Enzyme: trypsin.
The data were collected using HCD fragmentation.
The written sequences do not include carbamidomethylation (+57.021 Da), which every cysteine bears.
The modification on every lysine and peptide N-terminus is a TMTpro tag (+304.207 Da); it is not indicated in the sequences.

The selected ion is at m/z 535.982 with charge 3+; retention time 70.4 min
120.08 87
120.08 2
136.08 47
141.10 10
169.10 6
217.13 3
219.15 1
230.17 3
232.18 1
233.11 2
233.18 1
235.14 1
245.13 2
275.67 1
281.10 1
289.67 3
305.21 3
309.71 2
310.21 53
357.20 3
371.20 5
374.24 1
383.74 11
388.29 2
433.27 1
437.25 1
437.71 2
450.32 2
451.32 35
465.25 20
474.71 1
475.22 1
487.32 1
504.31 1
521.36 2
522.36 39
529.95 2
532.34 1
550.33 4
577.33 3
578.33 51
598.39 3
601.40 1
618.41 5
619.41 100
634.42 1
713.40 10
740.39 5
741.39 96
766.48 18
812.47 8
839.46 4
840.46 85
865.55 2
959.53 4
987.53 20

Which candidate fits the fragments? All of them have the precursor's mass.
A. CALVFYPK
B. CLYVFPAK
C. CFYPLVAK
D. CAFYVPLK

B, sequence CLYVFPAK. How many b and y ions match? 2 for A, 13 for B, 3 for C and 2 for D.

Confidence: firm
Annotated peaks:
619.41  y3
741.39  b3
120.08  imm(F)
840.46  b4
310.21  y3²⁺
578.33  b2
136.08  imm(Y)
522.36  y2
451.32  y1
987.53  b5
465.25  b1
766.48  y4
383.74  y4²⁺
713.40  a3
141.10  int PA-CO
812.47  a4
169.10  int PA
959.53  a5
550.33  a2
305.21  whole tag
217.13  int FP-CO
245.13  int FP
865.55  y5
437.25  a1
433.27  y5²⁺
601.40  y3-H2O